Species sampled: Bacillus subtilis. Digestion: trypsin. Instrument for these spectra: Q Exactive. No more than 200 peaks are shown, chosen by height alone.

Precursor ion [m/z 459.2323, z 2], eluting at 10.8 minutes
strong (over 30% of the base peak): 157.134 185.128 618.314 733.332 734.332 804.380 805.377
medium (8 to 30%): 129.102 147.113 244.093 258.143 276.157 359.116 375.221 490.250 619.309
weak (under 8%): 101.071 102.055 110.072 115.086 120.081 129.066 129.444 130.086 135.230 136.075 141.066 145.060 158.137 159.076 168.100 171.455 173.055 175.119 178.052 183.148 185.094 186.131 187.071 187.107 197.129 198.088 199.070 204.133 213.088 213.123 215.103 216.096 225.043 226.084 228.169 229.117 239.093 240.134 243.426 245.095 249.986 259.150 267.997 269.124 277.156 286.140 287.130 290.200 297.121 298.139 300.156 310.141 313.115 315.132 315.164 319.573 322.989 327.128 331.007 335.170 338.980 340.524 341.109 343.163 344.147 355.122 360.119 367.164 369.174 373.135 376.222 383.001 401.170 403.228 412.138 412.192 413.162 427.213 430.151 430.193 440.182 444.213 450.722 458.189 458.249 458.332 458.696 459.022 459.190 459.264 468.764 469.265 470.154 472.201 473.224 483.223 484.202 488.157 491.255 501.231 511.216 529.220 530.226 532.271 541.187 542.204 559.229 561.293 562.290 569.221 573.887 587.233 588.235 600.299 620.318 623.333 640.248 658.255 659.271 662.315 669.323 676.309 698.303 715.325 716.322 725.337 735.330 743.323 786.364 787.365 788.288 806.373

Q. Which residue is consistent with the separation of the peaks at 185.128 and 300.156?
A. A residue mass of 115.027, that of aspartate (D), matches the observed gap of 115.028.

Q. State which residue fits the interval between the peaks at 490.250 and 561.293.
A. The match is alanine (A): gap 71.043, residue mass 71.037.

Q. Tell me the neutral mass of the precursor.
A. 916.450 Da, calculated as (m/z − 1.00728) × 2.

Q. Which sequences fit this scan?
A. IADGADVEK
P(correct): 0.99

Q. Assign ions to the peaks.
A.
147.113: y1
276.157: y2
375.221: y3
490.250: y4
561.293: y5
618.314: y6
733.332: y7
804.380: y8
185.128: b2
300.156: b3
129.102: y1-H2O
130.086: y1-NH3
258.143: y2-H2O
473.224: y4-NH3
600.299: y6-H2O
715.325: y7-H2O
786.364: y8-H2O
157.134: a2
450.722: prec-NH3²⁺
101.071: internal-GA-CO
129.066: internal-GA
145.060: internal-DG-CO
159.076: internal-AD-CO
173.055: internal-DG
187.071: internal-AD
187.107: internal-DV-CO
215.103: internal-DV
229.117: internal-VE
244.093: internal-ADG
286.140: internal-ADV
315.132: internal-ADGA
343.163: internal-GADV
344.147: internal-DVE
102.055: immonium E
158.137: a2 M+1
186.131: b2 M+1
245.095: internal-ADG M+1
376.222: y3 M+1
491.255: y4 M+1
716.322: y7-H2O M+1
734.332: y7 M+1
735.330: y7 M+2
787.365: y8-H2O M+1
805.377: y8 M+1

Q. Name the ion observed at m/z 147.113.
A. m/z 147.113 corresponds to y1, i.e. the last residue (K), charge 1+.

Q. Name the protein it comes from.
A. Alkaline phosphatase 3 (phoB, P19405), residues 357 to 365.

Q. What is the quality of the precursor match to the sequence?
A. Since the calculated m/z is 459.2324, the error works out to -0.1 ppm.